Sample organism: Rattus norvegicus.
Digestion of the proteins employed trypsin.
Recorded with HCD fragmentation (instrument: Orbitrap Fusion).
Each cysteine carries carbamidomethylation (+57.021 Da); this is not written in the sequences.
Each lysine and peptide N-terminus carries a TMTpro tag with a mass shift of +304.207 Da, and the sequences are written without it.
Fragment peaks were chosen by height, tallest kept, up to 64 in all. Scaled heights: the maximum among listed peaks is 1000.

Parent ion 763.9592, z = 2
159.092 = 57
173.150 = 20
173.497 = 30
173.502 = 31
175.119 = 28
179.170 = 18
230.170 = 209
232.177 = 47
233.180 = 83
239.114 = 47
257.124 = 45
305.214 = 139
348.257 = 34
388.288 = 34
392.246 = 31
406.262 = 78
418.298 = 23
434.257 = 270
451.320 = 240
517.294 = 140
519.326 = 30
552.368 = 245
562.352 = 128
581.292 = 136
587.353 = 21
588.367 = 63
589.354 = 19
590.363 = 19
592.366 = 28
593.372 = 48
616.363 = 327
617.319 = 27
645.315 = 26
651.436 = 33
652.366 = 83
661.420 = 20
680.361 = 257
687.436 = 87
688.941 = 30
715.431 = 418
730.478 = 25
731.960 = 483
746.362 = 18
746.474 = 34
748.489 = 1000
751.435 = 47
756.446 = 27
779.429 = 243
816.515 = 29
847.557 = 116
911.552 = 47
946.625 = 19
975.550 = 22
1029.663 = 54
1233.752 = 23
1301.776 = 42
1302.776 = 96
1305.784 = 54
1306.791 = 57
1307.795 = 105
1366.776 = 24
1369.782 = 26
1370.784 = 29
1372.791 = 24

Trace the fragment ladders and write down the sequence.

The precursor sits at m/z 763.9592 with charge 2+, so the neutral mass is 1525.904 Da.

The y-ion series, read from the C-terminus, with a start of 19.018 (water plus a proton):
y1 451.320: +432.302 = K(+304.21)
y2 552.368: +101.048 = T
y3 651.436: +99.068 = V
y4 748.489: +97.053 = P
y5 847.557: +99.068 = V
y6 946.625: +99.068 = V
From the final y ion to the whole peptide (MH+): 580.29 = a gap that fits E + M(+15.99), after taking off the terminal +304.21 (order open)

Starting from a proton (1.007), the b series reads from the N-terminus:
b1 434.257: +433.250 = E with the terminal +304.21
b2 581.292: +147.035 = M(+15.99)
b3 680.361: +99.069 = V
b4 779.429: +99.068 = V
b6 975.550: +196.121 = a gap that fits P + V (order open)
Last b ion to whole peptide (MH+, less water): 533.35 = a gap that fits K(+304.21) + T (order open)

The spectrum matches EM[Oxidation]VVPVTK, whose calculated mass is 1525.903 Da.

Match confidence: 0.99
Assignments:
m/z 748.489: y4
m/z 731.960: precursor-CH4SO 2+
m/z 715.431: b4-CH4SO
m/z 616.363: b3-CH4SO
m/z 434.257: b1
m/z 680.361: b3
m/z 552.368: y2
m/z 779.429: b4
m/z 451.320: y1
m/z 517.294: b2-CH4SO
m/z 305.214: tag ion
m/z 581.292: b2
m/z 847.557: y5
m/z 652.366: a3
m/z 406.262: a1
m/z 1029.663: y7-CH4SO
m/z 751.435: a4
m/z 911.552: b6-CH4SO
m/z 651.436: y3
m/z 730.478: y4-H2O
m/z 975.550: b6
m/z 946.625: y6